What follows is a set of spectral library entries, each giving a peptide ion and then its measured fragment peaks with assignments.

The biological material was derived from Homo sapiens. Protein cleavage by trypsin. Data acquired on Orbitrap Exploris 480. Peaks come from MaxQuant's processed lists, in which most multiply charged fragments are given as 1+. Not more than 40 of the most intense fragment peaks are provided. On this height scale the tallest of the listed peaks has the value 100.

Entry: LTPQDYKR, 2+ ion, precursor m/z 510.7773
806.416 100.0 [y6]; 709.363 18.2 [y5]; 581.305 14.6 [y4]; 187.144 13.4 [a2]; 771.378 8.9; 136.076 8.7 [immonium Y]; 466.278 7.0 [y3]; 175.119 6.7 [y1]; 142.123 6.5; 215.139 6.5 [b2]
907.463 6.1 [y7]; 692.337 5.3 [y5-NH3]; 226.119 4.8 [internal PQ]; 789.390 3.5 [y6-NH3]; 917.447 3.4; 249.160 2.8; 341.146 2.7 [internal PQD]; 115.087 2.5; 152.107 2.4; 129.102 2.3
169.134 2.1; 198.124 2.0 [internal PQ-CO]; 739.327 2.0; 346.179 1.9 [y5-H2O^2+]; 125.107 1.4; 183.149 1.3; 181.097 1.3; 169.097 1.1; 445.230 1.0 [y7-H2O^2+]; 277.155 1.0
303.214 1.0 [y2]
Confidence in the match: 99%

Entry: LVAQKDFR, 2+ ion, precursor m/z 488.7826
764.405 100.0 [y6]; 322.188 55.8 [y2]; 185.165 48.7 [a2]; 863.476 20.3 [y7]; 213.160 19.2 [b2]; 565.310 17.3 [y4]; 693.368 16.9 [y5]; 976.556 10.6 [precursor]; 676.341 9.6 [y5-NH3]; 747.377 8.1 [y6-NH3]
175.119 8.0 [y1]; 437.215 7.2 [y3]; 129.102 6.8; 418.996 5.5; 729.368 5.4; 443.225 5.3 [internal AQKD]; 655.377 5.3 [b6]; 200.103 5.1 [internal AQ]; 400.985 4.4; 338.183 3.6 [y5-H2O^2+]
120.081 2.9 [immonium F]; 183.077 2.8; 136.076 2.6; 542.294 2.5; 171.113 2.5 [internal VA]; 147.113 2.1; 305.161 2.0 [y2-NH3]; 729.362 2.0; 110.071 1.9; 143.118 1.8 [internal VA-CO]
284.196 1.7 [b3]; 245.982 1.7; 240.134 1.6; 646.333 1.6; 372.188 1.6 [internal QKD]; 675.355 1.4 [y5-H2O]; 201.124 1.4; 112.087 1.3 [immonium R-NH3]; 183.113 1.3; 229.118 1.3
Confidence in the match: 99%